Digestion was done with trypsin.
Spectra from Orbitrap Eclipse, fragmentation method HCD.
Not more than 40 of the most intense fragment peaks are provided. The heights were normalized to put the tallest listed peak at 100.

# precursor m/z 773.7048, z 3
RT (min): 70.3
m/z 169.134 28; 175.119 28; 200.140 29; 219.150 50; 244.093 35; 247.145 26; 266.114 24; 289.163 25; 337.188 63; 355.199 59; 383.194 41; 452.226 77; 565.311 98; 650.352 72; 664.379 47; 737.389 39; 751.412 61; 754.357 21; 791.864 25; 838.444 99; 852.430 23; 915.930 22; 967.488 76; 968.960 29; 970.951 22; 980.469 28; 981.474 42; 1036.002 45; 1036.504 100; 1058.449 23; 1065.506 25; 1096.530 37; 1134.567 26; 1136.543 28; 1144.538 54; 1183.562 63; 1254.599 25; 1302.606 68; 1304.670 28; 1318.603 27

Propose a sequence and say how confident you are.
EGPVPAVSPC[Carbamidomethyl]AASEESSVLYNR
Est. probability: 99%

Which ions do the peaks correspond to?
| m/z | ion |
|---|---|
| 838.444 | y7 |
| 565.311 | y4 |
| 452.226 | y3 |
| 967.488 | y8 |
| 650.352 | b7 |
| 1183.562 | y10 |
| 751.412 | y6 |
| 355.199 | a4 |
| 664.379 | y5 |
| 383.194 | b4 |
| 737.389 | b8 |
| 1096.530 | y9 |
| 968.960 | y18^2 |
| 175.119 | y1 |
| 1136.543 | b12 |
| 1254.599 | y11 |
| 289.163 | y2 |
| 1065.506 | b11 |
| 791.864 | y14^2 |
| 266.114 | b3-H2O |